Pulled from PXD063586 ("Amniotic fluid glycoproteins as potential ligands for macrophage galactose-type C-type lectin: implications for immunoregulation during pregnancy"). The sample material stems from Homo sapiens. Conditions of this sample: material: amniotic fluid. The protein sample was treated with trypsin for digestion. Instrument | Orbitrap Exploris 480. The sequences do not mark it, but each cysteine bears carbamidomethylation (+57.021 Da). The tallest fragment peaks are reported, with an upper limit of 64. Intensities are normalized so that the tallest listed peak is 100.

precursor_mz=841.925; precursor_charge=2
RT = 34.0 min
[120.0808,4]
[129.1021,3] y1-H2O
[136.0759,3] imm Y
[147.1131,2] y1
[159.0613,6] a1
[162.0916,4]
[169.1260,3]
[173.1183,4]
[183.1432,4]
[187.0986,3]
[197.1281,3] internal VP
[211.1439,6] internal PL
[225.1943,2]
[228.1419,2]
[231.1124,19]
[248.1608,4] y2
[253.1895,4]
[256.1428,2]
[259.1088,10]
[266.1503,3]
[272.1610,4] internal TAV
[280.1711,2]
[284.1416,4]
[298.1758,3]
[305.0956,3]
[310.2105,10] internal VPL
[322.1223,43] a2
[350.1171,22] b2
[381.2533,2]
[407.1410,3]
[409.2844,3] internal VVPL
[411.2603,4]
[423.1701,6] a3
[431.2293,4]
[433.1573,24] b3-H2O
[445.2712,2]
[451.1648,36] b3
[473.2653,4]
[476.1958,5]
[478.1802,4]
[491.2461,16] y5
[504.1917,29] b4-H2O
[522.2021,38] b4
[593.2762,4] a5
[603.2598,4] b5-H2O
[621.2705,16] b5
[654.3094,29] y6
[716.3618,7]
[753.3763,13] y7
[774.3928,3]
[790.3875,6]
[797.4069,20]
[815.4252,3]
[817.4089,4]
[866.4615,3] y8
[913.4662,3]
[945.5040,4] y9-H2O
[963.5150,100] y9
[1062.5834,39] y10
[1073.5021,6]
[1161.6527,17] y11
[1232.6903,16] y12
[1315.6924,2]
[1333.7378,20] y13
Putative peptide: (+26.02)-CYTAVVPLVYGGETK (fairly confident, 90%)
Share of listed intensity explained: 77% | Backbone bonds with an ion: 11 of 14 | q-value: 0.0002 | Organism: Homo sapiens | Observed mass: 1681.835 Da | Order not fixed by the main ion series: C1-Y2, G11-E13